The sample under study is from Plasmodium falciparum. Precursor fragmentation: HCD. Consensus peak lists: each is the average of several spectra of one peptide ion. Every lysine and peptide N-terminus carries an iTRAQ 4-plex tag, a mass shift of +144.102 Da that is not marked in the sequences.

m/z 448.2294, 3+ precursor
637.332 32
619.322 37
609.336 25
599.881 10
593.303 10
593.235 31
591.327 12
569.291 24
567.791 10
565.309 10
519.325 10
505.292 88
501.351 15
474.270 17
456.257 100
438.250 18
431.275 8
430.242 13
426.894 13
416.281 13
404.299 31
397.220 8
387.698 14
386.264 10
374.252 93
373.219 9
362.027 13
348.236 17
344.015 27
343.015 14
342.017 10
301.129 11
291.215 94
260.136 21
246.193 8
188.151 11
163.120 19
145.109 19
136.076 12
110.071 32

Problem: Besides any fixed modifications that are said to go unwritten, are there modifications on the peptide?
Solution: Yes, oxidation on M7.

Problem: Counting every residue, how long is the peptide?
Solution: A total of 8 residues.

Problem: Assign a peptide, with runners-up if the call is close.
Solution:
#1 DLTYHMM[Oxidation]K: high, 95%

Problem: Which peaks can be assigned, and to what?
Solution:
imm H	110.071
imm Y	136.076
cleaved tag	145.109
b1	260.136
y1	291.215
internal YH	301.129
b2	373.219
y2-64	374.252
b5(2+)	387.698
prec-64(3+)	426.894
y2	438.250
b3-18	456.257
b3	474.270
y3-64	505.292
y3	569.291
a4	609.336
b4-18	619.322
b4	637.332

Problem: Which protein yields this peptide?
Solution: Actin-2 (ACT2, Q8ILW9), residues 184 to 191.

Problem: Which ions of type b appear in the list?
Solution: b1, b2, b3, b4 and b5.

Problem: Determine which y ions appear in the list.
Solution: y1, y2 and y3.

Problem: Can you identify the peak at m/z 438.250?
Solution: Peak m/z 438.250 -> y2: the last 2 residues (MK), charge 1+.